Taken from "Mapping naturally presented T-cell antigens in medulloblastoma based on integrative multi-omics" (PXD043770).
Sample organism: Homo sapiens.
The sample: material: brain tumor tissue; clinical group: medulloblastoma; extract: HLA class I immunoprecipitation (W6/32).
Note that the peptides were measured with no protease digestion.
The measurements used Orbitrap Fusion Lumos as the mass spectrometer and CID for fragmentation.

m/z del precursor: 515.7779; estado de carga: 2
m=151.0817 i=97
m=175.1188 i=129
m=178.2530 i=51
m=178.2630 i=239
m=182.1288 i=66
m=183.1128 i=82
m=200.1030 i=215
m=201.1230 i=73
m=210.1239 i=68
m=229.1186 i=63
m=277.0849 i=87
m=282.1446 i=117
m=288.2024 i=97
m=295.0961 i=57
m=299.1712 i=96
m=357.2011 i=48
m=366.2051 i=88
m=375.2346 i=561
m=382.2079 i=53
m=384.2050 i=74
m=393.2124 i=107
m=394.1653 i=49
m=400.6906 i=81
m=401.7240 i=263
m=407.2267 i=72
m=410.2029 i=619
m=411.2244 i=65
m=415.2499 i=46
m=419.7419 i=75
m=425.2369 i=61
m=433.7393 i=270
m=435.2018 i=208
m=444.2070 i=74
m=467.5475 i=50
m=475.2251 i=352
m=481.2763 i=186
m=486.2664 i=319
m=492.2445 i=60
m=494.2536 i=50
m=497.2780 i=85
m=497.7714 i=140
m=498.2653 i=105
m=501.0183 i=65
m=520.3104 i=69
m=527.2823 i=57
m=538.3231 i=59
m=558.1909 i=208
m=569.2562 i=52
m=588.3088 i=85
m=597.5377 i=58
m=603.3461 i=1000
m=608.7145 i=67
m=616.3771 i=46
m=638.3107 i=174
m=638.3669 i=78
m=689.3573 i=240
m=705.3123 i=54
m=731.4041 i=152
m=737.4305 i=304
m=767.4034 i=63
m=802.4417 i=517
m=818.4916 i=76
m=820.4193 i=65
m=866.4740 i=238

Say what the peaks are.
y1 +R = 175.1188 | y2 +L = 288.2024 | y3 +S = 375.2346 | y5 +VE = 603.3461 | y6 +Q = 731.4041 | y6^2 = 366.2051 | y7 +A = 802.4417 | y7^2 = 401.7240 | b2 +EV = 229.1186 | b5 +AQV = 527.2823 | y4-H2O = 486.2664 | y6-H2O^2 = 357.2011 | y7-NH3^2 = 393.2124 | b3-H2O = 282.1446 | b4-H2O = 410.2029 | b6-H2O = 638.3107 | a2 = 201.1230 | int(AQ) = 200.1030 | int(VAQ) = 299.1712 | int(QVES) = 444.2070

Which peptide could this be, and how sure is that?
EVAQVESLR
ID confidence: confident, 99%

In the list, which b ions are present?
b2 and b5.

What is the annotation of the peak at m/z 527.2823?
The peak at m/z 527.2823 is assigned to b5, which represents the first 5 residues (EVAQV), charge 1+.

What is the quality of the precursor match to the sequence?
The calculated value is m/z 515.7800, and the resulting error is -4.1 ppm.

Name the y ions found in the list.
y1, y2, y3, y5, y6 and y7.